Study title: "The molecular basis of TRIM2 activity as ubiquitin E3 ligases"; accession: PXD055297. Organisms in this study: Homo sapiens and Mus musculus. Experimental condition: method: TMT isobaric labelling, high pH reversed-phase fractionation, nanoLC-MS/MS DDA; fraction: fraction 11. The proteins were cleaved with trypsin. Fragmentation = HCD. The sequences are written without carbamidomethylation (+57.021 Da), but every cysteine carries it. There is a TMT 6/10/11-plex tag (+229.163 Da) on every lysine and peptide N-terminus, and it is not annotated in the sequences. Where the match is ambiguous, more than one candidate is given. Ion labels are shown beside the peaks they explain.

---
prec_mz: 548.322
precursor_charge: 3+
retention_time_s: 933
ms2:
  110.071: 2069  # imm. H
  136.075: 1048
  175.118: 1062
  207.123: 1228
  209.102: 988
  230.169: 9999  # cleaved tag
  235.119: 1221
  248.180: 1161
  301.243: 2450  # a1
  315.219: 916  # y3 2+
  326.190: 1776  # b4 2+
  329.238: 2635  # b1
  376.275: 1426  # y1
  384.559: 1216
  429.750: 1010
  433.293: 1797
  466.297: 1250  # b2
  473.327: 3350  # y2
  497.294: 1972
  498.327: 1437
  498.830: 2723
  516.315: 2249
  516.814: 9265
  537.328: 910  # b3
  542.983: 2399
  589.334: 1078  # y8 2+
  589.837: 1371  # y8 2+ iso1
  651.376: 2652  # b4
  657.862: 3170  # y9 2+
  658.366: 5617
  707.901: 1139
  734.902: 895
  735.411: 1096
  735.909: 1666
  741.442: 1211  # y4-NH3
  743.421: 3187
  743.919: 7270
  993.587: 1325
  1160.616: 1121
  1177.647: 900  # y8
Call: VHANPHERPK
P(correct): 99%
Other candidates: none in contention
Calculated mass: 1641.9469 Da | Backbone bonds with an ion: 7 of 9 | Measured neutral mass: 1641.944 Da | Stretches of unproven order: P5-E7